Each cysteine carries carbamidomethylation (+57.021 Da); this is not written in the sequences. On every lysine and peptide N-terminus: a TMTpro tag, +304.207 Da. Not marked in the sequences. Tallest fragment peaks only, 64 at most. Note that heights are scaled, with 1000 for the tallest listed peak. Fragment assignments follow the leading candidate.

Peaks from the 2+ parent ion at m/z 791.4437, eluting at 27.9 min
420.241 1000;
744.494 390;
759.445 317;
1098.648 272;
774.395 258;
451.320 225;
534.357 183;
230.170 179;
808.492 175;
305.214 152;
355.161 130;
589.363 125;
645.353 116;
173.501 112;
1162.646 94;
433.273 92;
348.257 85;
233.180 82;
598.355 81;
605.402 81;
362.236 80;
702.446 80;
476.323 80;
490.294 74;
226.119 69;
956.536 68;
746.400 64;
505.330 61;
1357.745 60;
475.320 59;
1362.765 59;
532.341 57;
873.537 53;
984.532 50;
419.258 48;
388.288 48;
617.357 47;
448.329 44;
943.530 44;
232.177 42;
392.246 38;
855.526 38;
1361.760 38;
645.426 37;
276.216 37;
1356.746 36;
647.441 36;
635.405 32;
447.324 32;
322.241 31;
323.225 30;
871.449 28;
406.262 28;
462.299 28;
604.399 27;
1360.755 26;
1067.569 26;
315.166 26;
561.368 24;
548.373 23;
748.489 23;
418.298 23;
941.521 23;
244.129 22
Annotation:
m/z 451.320: y1
m/z 598.355: y2
m/z 808.492: y4
m/z 1162.646: y7
m/z 420.241: b1
m/z 645.353: b3
m/z 774.395: b4
m/z 871.449: b5
m/z 984.532: b6
m/z 534.357: y2-CH4SO
m/z 647.441: y3-CH4SO
m/z 744.494: y4-CH4SO
m/z 873.537: y5-CH4SO
m/z 1098.648: y7-CH4SO
m/z 1067.569: b7-CH4SO
m/z 392.246: a1
m/z 617.357: a3
m/z 746.400: a4
m/z 956.536: a6
m/z 759.445: precursor-CH4SO^2
m/z 355.161: internal PQE
m/z 305.214: intact tag
Best hit: DPQEPIM[+15.9949]K (near certain, 99%)
PTMs: oxidation on M7
Explained intensity: 63%
Backbone bonds with an ion: 6 of 7
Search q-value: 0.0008
Measured neutral mass: 1580.873 Da

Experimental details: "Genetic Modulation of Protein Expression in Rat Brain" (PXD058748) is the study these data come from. This one is from Rattus norvegicus. Sample conditions: material: whole brain. Protease for the digest: trypsin. Instrument: Orbitrap Fusion (fragmentation by HCD).